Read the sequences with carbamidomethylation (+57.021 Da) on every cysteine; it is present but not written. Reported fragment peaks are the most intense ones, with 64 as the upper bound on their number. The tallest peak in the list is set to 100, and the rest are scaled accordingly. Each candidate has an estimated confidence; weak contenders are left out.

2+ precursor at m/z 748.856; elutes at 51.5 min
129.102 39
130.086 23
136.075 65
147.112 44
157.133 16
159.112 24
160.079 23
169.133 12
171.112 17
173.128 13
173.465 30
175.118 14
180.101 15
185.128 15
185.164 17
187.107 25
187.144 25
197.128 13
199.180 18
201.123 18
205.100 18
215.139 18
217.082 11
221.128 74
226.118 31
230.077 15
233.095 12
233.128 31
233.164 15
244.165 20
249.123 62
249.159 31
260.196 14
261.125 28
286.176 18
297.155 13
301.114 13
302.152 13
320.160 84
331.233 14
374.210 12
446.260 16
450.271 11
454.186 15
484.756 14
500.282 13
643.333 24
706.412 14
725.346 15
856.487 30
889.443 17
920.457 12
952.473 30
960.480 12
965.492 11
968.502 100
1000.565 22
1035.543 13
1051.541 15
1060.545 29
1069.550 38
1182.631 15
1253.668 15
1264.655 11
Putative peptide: MTDNSNQFLDALK
Chance of being right: 0.90
Molecular formula: C63H101N17O23S
Monoisotopic mass: 1495.6977 Da
Share of listed intensity explained: 14%
Residues whose order the peaks leave open: M1-T2, D3-N4, S5-Q7, F8-L9
Fragment ions:
129.102 39 y_1-H2O
130.086 23 y_1-NH3
136.075 65 ?
147.112 44 y_1
157.133 16 ?
159.112 24 ?
160.079 23 ?
169.133 12 ?
171.112 17 ?
173.128 13 ?
173.465 30 ?
175.118 14 ?
180.101 15 ?
185.128 15 ?
185.164 17 ?
187.107 25 ?
187.144 25 ?
197.128 13 ?
199.180 18 ?
201.123 18 ?
205.100 18 a_2
215.139 18 ?
217.082 11 ?
221.128 74 ?
226.118 31 ?
230.077 15 ?
233.095 12 b_2
233.128 31 ?
233.164 15 ?
244.165 20 ?
249.123 62 ?
249.159 31 ?
260.196 14 y_2
261.125 28 ?
286.176 18 ?
297.155 13 ?
301.114 13 ?
302.152 13 ?
320.160 84 ?
331.233 14 y_3
374.210 12 ?
446.260 16 y_4
450.271 11 ?
454.186 15 ?
484.756 14 ?
500.282 13 ?
643.333 24 ?
706.412 14 y_6
725.346 15 ?
856.487 30 ?
889.443 17 ?
920.457 12 ?
952.473 30 ?
960.480 12 ?
965.492 11 ?
968.502 100 ?
1000.565 22 ?
1035.543 13 y_9
1051.541 15 ?
1060.545 29 ?
1069.550 38 ?
1182.631 15 ?
1253.668 15 ?
1264.655 11 ?

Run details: Digested with trypsin. Spectra were acquired by HCD fragmentation; the instrument was Orbitrap Fusion.